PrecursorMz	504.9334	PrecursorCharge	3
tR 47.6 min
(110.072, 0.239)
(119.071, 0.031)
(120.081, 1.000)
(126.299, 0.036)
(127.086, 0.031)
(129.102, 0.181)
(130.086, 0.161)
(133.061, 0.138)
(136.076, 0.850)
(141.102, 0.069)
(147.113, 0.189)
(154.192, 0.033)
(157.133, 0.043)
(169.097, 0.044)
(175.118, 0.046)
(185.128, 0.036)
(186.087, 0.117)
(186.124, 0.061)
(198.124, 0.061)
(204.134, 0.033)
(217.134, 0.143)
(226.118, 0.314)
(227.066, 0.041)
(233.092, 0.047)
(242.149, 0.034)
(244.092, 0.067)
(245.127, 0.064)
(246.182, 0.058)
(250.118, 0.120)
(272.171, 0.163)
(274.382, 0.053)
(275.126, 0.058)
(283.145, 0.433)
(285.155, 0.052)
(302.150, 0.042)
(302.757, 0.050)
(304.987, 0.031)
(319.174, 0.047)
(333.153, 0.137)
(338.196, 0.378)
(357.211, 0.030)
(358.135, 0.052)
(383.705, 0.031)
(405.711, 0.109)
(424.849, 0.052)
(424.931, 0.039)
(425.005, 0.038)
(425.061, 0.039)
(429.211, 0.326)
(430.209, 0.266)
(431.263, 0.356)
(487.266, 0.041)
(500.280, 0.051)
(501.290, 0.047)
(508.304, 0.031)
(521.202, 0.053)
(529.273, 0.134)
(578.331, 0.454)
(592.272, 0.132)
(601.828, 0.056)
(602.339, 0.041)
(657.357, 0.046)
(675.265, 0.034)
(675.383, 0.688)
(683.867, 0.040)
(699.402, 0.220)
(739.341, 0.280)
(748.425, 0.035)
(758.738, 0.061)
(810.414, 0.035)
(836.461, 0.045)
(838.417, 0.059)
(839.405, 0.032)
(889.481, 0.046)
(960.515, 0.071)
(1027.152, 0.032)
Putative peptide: FYGK(+57.02)ADVPFGQVK, 70%
Precursor neutral mass: 1511.778 Da
Annotated peaks:
mz,ion
147.11,y1
246.18,y2
431.26,y4
578.33,y5
675.38,y6
338.20,y6^2+
889.48,y8
960.52,y9
601.83,y11^2+
739.34,b6
838.42,b7
129.10,y1-18
130.09,y1-17
357.21,y3-17
283.15,a2
810.41,a7
186.09,internal GQ
217.13,internal PF-28
245.13,internal PF
285.16,internal GQV
302.15,internal PFG
429.21,internal GK(+57.02)AD
430.21,internal PFGQ
120.08,imm(F)
136.08,imm(Y)

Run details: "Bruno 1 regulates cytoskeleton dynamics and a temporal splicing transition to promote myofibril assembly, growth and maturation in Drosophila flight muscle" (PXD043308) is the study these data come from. Derived from Drosophila melanogaster. The study examines how the CELF family RNA-binding protein Bruno 1 (Bru1) controls myofibril assembly, growth and maturation and a developmental splicing transition in Drosophila indirect flight muscle. Whole-proteome label-free mass spectrometry compared control (w1118) and bru1 mutant (bru1M2) flight muscle at 72 h after puparium formation and in 1-day adults, with 4 biological replicates per genotype, alongside mRNA-Seq. Recorded for this sample: material: flight muscle. Protein digestion was performed with trypsin. Precursors were fragmented using HCD; instrument: Q Exactive HF.